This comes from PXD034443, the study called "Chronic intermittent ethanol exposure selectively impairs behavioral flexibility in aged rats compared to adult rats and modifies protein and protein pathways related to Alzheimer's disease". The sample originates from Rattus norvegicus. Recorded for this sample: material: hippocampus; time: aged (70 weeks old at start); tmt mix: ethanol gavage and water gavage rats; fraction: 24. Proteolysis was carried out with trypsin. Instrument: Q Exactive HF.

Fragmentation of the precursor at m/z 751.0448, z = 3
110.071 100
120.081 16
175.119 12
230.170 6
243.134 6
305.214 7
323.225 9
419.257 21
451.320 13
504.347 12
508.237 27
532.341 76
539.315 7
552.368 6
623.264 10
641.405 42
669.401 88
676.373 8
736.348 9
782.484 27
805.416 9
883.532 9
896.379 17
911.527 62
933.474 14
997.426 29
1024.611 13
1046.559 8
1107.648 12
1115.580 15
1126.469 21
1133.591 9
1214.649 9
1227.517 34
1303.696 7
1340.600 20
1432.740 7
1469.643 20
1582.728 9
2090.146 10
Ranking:
1. [TMTpro]-NLHLELTETC[Carbamidomethyl]LDMMAR | 0.99
Modified residues: a TMTpro tag on the N-terminus and carbamidomethylation on C10
Molecular formula: C88[13C]7H160N24[15N]2O30S3
Precursor error: -0.3 ppm
Cleavages seen: 13 of 15
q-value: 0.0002
From protein: Tuberin (Tsc2, P49816)
Residues: 1017-1032
Protein's organism: Rattus norvegicus
Order not shown by the fragments: M13-A15
Ion assignments: 110.071 is Imm-H, 175.119 is y1, 243.134 is internal LE, 305.214 is cleaved tag, 419.257 is b1, 504.347 is a2, 508.237 is y4, 532.341 is b2, 623.264 is y5, 641.405 is a3, 669.401 is b3, 736.348 is y6, 782.484 is b4, 883.532 is a5, 896.379 is y7, 911.527 is b5, 997.426 is y8, 1024.611 is b6, 1107.648 is b7-H2O, 1126.469 is y9, 1227.517 is y10, 1340.600 is y11, 1469.643 is y12, 1582.728 is y13